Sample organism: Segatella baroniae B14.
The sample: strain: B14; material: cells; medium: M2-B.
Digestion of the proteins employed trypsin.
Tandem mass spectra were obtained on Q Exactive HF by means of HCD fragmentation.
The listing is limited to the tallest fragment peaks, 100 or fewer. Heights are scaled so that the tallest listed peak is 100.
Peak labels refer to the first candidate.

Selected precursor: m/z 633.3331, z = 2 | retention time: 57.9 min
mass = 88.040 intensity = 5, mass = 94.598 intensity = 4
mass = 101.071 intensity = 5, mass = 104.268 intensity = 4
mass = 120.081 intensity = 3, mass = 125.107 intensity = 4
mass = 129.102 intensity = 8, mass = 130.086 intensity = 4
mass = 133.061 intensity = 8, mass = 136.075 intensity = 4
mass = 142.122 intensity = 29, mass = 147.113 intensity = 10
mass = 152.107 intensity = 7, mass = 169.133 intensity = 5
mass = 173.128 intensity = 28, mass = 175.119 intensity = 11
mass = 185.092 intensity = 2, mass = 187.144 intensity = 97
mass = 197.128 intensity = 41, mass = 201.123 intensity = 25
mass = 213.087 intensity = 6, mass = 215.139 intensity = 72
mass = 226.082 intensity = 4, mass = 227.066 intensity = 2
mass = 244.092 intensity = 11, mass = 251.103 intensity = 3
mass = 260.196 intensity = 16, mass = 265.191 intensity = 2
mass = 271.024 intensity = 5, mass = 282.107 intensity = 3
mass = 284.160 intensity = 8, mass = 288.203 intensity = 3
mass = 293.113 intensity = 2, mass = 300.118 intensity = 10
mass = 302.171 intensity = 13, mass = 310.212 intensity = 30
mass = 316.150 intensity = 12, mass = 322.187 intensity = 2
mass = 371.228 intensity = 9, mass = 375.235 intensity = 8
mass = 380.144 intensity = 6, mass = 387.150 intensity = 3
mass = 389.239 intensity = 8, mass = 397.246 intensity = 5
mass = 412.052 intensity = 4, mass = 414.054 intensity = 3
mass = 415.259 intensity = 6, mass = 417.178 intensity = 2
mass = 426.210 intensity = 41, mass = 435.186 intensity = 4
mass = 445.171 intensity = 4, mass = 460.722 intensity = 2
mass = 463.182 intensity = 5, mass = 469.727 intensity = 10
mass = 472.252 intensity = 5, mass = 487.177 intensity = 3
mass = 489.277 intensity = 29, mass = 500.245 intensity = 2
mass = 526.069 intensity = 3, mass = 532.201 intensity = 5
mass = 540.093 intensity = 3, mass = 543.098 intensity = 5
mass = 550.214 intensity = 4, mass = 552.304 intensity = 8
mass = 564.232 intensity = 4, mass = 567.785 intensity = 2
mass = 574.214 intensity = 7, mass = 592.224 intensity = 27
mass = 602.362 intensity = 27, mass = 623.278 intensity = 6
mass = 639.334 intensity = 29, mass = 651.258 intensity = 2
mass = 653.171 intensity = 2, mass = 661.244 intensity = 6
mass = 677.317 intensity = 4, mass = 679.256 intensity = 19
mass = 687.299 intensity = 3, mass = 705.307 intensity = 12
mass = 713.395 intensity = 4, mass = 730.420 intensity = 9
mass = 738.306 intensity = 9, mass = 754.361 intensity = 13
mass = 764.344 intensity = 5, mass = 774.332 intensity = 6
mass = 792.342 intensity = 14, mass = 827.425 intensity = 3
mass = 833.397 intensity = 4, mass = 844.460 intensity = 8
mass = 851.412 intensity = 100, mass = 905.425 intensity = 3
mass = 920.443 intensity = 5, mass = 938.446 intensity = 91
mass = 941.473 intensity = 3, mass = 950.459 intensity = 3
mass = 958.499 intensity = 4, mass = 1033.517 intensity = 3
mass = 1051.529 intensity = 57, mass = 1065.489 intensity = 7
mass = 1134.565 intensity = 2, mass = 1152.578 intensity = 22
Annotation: 147.113 (y1+ +K), 260.196 (y2+ +I), 389.239 (y3+ +E), 552.304 (y4+ +Y), 639.334 (y5+ +S), 754.361 (y6+ +D), 851.412 (y7+ +P), 426.210 (y7++), 938.446 (y8+ +S), 469.727 (y8++), 1051.529 (y9+ +I), 1152.578 (y10+ +T), 215.139 (b2+ +IT), 415.259 (b4+ +IS), 129.102 (y1-H2O+), 130.086 (y1-NH3+), 371.228 (y3-H2O+), 833.397 (y7-H2O+), 920.443 (y8-H2O+), 460.722 (y8-H2O++), 1033.517 (y9-H2O+), 1134.565 (y10-H2O+), 567.785 (y10-H2O++), 197.128 (b2-H2O+), 310.212 (b3-H2O+), 397.246 (b4-H2O+), 187.144 (a2+), 173.128 (int IS-CO), 185.092 (int SP), 201.123 (int IS), 213.087 (int PD), 251.103 (int SY), 282.107 (int SPD-H2O), 284.160 (int TIS-H2O), 293.113 (int YE), 300.118 (int SPD), 302.171 (int TIS), 380.144 (int SYE), 387.150 (int SPDS), 463.182 (int PDSY), 592.224 (int PDSYE), 705.307 (int PDSYEI), 88.040 (immonium D), 136.075 (immonium Y)
Top candidate: ITISPDSYEIK
Est. probability: 99%
Chemical formula: C57H92N12O20
Intensity explained: 70%
Protein's organism: Segatella baroniae